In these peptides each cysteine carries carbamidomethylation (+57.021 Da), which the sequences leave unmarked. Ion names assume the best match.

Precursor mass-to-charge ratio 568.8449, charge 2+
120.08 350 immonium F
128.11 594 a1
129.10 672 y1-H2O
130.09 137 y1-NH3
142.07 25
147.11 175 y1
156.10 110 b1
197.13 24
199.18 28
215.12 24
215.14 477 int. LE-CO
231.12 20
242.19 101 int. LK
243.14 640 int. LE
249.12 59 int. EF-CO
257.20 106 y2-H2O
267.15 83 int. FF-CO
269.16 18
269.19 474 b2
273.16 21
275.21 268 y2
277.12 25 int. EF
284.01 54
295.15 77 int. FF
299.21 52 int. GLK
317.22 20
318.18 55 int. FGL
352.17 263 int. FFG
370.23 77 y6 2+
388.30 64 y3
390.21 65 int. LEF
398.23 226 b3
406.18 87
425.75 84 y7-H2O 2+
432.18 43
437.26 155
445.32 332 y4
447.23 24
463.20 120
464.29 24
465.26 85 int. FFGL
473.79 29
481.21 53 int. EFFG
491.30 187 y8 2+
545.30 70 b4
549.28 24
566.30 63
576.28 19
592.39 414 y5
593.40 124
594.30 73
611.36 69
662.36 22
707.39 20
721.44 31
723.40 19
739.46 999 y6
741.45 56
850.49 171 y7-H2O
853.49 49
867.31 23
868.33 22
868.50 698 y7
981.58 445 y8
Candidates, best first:
1. [+42.0106]-ILEFFGLKK - very strong
Modifications: acetylation on the N-terminus
Chemical formula: C57H89N11O13
Monoisotopic mass: 1135.6641 Da
Precursor error: +9.8 ppm
Intensity explained: 87%
Bonds covered: 8 of 8
Source protein: Protein disulfide-isomerase (P4HB, P07237)
Position in protein: 301-309
Neutral mass: 1135.675 Da
Stretches of unproven order: none

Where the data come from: The sample was obtained from Homo sapiens. Proteins were digested with trypsin. How were the ions fragmented? By HCD.